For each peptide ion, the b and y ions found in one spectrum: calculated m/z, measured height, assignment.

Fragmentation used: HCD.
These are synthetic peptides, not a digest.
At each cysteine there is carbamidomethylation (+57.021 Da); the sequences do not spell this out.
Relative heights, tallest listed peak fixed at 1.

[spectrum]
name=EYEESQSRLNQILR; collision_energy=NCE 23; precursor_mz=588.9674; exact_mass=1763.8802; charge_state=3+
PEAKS
175.119|0.010 (y1)
288.203|0.030 (y2)
293.113|0.060 (b2)
322.198|0.010 (y5++)
401.287|0.050 (y3)
422.156|0.020 (b3)
456.791|0.080 (y7++)
500.307|0.330 (y8++)
529.346|0.060 (y4)
564.336|0.280 (y9++)
607.852|1.000 (y10++)
643.389|0.060 (y5)
672.373|0.740 (y11++)
736.894|0.600 (y12++)
756.473|0.030 (y6)
818.426|0.030 (y13++)

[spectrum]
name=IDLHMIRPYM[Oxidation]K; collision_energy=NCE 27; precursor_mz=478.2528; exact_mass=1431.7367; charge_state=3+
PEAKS
147.113|0.080 (y1)
229.118|0.220 (b2)
294.148|0.020 (y2)
355.686|0.020 (y5++)
412.228|0.040 (y6++)
440.247|0.030 (b7++)
477.749|0.220 (y7++)
479.261|0.050 (b4)
546.278|0.540 (y8++)
554.264|0.050 (y4)
570.305|0.040 (b9++)
602.820|0.520 (y9++)
610.302|0.040 (b5)
643.823|0.060 (b10++)
660.334|1.000 (y10++)
710.365|0.040 (y5)
823.449|0.070 (y6)
954.490|0.120 (y7)

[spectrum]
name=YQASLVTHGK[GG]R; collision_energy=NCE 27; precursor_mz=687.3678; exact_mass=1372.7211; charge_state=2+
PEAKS
175.119|0.100 (y1)
292.129|0.560 (b2)
363.166|0.220 (b3)
450.198|0.070 (b4)
474.278|0.170 (y3)
506.288|0.070 (y8++)
541.807|0.380 (y9++)
605.836|0.110 (y10++)
611.337|0.250 (y4)
662.351|0.090 (b6)
712.385|0.750 (y5)
811.453|0.550 (y6)
924.537|0.150 (y7)
1011.569|0.470 (y8)
1082.607|1.000 (y9)

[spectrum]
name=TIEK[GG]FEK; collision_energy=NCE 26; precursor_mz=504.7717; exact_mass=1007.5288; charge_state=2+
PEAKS
147.113|0.090 (y1)
215.139|0.260 (b2)
276.155|0.030 (y2)
344.182|0.020 (b3)
397.706|0.020 (y5++)
423.224|0.070 (y3)
454.248|0.060 (y6++)
586.320|0.020 (b4)
665.362|0.150 (y4)
733.388|0.010 (b5)
794.404|1.000 (y5)
862.430|0.030 (b6)
907.488|0.050 (y6)

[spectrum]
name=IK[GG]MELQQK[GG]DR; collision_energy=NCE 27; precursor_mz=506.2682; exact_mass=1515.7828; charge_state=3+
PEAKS
175.119|0.150 (y1)
266.646|0.020 (y3++)
290.146|0.320 (y2)
308.660|0.040 (b4++)
330.675|0.060 (y4++)
356.229|0.140 (b2)
365.202|0.080 (b5++)
394.704|0.060 (y5++)
429.231|0.090 (b6++)
451.246|0.070 (y6++)
487.270|0.430 (b3)
532.284|0.670 (y3)
581.288|0.130 (y8++)
614.329|0.030 (b8++)
616.312|0.620 (b4)
660.342|1.000 (y4)
702.357|0.290 (y9++)
729.396|0.490 (b5)
788.401|0.210 (y5)
857.455|0.150 (b6)
901.485|0.040 (y6)
985.514|0.050 (b7)
1030.528|0.020 (y7)

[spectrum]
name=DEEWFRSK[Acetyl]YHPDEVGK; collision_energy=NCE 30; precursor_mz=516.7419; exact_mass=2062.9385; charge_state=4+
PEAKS
147.113|0.070 (y1)
204.134|0.070 (y2)
245.077|0.220 (b2)
303.203|0.050 (y3)
322.666|0.110 (y6++)
374.119|0.040 (b3)
391.196|0.030 (y7++)
432.245|0.020 (y4)
453.233|0.110 (y11+++)
472.727|0.020 (y8++)
502.256|0.350 (y12+++)
547.272|0.020 (y5)
564.283|0.550 (y13+++)
601.296|0.310 (y10++)
607.297|1.000 (y14+++)
644.325|0.250 (y6)
650.311|0.080 (y15+++)
752.881|0.040 (y12++)
759.344|0.100 (b11++)
781.384|0.020 (y7)

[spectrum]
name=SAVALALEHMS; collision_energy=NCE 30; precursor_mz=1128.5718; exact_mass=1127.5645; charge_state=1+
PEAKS
237.090|0.070 (y2)
258.145|0.230 (b3)
329.182|0.370 (b4)
374.149|1.000 (y3)
442.266|0.350 (b5)
503.192|0.320 (y4)
513.303|0.780 (b6)
616.276|0.290 (y5)
626.387|0.290 (b7)
687.313|0.240 (y6)
755.430|0.340 (b8)
800.397|0.100 (y7)
871.434|0.120 (y8)
892.489|0.570 (b9)
1023.529|0.360 (b10)

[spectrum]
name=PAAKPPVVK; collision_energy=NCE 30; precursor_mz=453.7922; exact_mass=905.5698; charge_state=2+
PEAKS
147.113|0.450 (y1)
169.097|0.440 (b2)
240.134|0.310 (b3)
246.181|0.160 (y2)
331.205|0.190 (b7++)
368.229|0.160 (b4)
380.739|0.040 (b8++)
405.266|0.260 (y8++)
539.355|1.000 (y5)
661.403|0.240 (b7)
667.450|0.150 (y6)
738.487|0.480 (y7)
760.472|0.180 (b8)
809.524|0.410 (y8)